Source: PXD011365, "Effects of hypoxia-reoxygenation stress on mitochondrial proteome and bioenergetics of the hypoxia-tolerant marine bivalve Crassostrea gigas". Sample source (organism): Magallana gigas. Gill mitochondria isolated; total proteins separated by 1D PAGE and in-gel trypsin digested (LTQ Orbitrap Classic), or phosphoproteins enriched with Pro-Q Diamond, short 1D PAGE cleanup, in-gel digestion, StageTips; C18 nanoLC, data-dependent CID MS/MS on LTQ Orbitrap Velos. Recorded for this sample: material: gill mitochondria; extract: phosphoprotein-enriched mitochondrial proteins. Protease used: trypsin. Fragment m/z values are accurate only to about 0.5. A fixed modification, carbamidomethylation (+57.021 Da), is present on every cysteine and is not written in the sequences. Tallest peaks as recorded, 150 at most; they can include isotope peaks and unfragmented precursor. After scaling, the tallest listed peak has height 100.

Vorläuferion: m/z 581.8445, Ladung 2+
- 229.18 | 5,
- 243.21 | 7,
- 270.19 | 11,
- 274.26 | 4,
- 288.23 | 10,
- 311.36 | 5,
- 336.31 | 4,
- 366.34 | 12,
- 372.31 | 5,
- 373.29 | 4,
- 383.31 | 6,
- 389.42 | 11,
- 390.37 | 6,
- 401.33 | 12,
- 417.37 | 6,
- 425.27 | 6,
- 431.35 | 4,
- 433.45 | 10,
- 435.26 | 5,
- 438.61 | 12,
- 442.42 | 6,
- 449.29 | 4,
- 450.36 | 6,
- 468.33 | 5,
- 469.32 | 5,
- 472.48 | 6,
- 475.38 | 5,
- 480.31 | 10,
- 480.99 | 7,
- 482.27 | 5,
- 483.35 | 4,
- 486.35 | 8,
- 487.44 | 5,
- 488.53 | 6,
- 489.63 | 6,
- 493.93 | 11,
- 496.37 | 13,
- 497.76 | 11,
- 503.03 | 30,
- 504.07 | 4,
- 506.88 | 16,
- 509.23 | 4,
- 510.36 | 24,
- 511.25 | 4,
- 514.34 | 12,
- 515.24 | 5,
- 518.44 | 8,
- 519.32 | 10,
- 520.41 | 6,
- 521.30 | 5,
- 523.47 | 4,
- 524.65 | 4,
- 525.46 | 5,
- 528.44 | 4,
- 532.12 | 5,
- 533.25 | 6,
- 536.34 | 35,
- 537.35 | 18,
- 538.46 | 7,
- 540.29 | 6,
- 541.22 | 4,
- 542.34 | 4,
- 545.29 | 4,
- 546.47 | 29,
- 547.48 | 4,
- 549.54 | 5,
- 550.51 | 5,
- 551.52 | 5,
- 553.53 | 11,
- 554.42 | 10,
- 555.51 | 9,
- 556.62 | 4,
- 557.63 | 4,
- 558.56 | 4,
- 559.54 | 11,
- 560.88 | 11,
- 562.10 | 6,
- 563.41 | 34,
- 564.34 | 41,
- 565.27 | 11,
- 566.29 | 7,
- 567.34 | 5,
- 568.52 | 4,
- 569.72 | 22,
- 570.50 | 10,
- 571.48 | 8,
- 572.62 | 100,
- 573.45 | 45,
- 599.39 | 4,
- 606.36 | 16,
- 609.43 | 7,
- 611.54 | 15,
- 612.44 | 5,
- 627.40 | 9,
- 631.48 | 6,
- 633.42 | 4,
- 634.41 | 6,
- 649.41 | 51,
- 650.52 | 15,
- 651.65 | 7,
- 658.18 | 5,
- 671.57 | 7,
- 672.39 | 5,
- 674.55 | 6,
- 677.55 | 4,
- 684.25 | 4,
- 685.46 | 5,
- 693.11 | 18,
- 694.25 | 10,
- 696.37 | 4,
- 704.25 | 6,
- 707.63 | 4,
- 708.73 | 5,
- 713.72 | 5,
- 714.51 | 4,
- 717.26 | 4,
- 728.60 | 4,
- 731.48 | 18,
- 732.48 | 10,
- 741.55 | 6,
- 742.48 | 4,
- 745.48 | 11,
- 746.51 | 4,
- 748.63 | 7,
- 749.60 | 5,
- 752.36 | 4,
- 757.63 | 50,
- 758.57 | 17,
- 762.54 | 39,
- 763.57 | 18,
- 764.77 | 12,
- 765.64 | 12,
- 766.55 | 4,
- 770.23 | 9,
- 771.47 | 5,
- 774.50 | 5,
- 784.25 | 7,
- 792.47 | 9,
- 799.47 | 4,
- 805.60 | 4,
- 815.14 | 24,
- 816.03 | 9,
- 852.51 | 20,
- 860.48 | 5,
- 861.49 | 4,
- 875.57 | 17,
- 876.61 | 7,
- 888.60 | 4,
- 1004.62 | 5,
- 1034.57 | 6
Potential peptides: {"ASELLLFNKK": 0.99}
Elemental formula: C54H91N13O15
Monoisotopic mass: 1161.6758 Da
Error: -1.1 ppm
Residues the ladder does not order: none
Peak assignments: 389.42 y3, 536.34 y4, 649.41 y5, 762.54 y6, 875.57 y7, 1004.62 y8, 503.03 y8^2, 546.47 y9^2, 288.23 b3, 401.33 b4, 514.34 b5, 627.40 b6, 774.50 b7, 888.60 b8, 519.32 y4-NH3, 745.48 y6-NH3, 270.19 b3-H2O, 496.37 b5-H2O, 572.62 precursor-H2O^2, 515.24 b5 iso1, 650.52 y5 iso1, 746.51 y6-NH3 iso1, 763.57 y6 iso1, 876.61 y7 iso1